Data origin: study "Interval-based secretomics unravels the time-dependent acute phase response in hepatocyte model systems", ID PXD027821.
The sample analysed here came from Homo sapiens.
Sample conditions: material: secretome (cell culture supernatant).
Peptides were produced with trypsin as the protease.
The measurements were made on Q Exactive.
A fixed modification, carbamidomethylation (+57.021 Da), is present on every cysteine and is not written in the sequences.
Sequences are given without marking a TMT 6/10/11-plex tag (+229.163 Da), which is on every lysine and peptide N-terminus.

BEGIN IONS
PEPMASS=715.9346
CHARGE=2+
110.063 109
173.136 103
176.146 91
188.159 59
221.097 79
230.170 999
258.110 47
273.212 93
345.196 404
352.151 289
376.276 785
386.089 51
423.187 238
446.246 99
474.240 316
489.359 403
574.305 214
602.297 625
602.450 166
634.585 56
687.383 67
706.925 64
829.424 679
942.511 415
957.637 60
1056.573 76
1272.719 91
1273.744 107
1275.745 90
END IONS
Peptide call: DEQINLLK, 99%
Chemical formula: C58[13C]8H113N13[15N]2O19; Mass error: +0.0 ppm; Order taken from the database: I4-N5
Peak assignments:
230.170  whole tag
258.110  internal-EQ
345.196  b1
376.276  y1
446.246  a2
474.240  b2
489.359  y2
574.305  a3
602.297  b3
602.450  y3
706.925  parent-H2O++
829.424  b5
942.511  b6
957.637  y6